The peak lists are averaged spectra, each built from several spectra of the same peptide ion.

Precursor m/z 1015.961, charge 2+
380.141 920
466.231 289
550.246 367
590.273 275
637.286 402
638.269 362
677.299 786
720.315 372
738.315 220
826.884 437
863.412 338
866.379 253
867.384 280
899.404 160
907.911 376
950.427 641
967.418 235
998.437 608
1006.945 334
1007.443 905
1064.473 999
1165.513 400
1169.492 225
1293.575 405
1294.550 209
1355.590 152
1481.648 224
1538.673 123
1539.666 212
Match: SEYLGSTQTNSSVSNEAEK
Confidence: very high, 99%
Calculated mass: 2029.9076 Da
Bond coverage: 12 of 18
Residues whose order the peaks leave open: S1-E2, S12-V13, N15-K19
Annotation:
- y5, 590.273
- y6, 677.299
- y8, 863.412
- y9, 950.427
- y10, 1064.473
- y11, 1165.513
- y12, 1293.575
- y14, 1481.648
- y15, 1538.673
- y17++, 907.911
- b3, 380.141
- b5, 550.246
- b6, 637.286
- b7, 738.315
- b8, 866.379
- b9, 967.418
- y17-NH3++, 899.404
- b7-H2O, 720.315
- p-H2O++, 1006.945
- p-NH3++, 1007.443
- b8 isotope, 867.384
- y15 isotope, 1539.666

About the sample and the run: The sample under study is from Zea mays. The data were collected using CID fragmentation.